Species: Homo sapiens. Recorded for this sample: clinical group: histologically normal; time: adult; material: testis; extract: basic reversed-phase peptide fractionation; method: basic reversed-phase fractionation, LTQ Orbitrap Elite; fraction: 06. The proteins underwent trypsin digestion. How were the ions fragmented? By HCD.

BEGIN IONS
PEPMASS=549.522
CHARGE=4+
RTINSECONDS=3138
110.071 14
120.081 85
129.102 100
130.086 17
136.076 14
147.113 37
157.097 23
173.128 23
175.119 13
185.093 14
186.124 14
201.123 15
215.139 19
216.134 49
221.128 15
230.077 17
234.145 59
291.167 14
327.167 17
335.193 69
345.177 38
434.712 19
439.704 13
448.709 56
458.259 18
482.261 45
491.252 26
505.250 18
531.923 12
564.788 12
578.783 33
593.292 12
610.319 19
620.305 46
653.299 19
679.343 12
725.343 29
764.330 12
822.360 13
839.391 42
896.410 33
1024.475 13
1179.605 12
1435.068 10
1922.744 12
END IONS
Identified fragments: 147.11 (y1 +K); 234.15 (y2 +S); 335.19 (y3 +T); 482.26 (y4 +F); 610.32 (y5 +Q); 725.34 (y6 +D); 839.39 (y7 +N); 216.13 (b2 +SK); 345.18 (b3 +E); 458.26 (b4 +I); 896.41 (b8); 448.71 (b8++); 505.25 (b9++ +I); 578.78 (b10++ +F); 129.10 (y1-H2O); 130.09 (y1-NH3); 593.29 (y5-NH3); 822.36 (y7-NH3); 327.17 (b3-H2O); 439.70 (b8-H2O++); 620.31 (b11-H2O++); 173.13 (internal-TV-CO); 201.12 (internal-TV); 230.08 (internal-ND); 110.07 (immonium H); 120.08 (immonium F)
First choice: SKEIEN[Deamidated]GHIFTVNDQFTSK - secure
Modifications: deamidation on N6 | Chemical formula: C96H147N25O34 | Intensity explained: 76% | Cleavages seen: 13 of 18 | Protein: Cullin-3 (CUL3, Q13618) | Protein positions: 650-668 | Protein's organism: Homo sapiens | Stretches of unproven order: S1-K2, E5-H8, T11-V12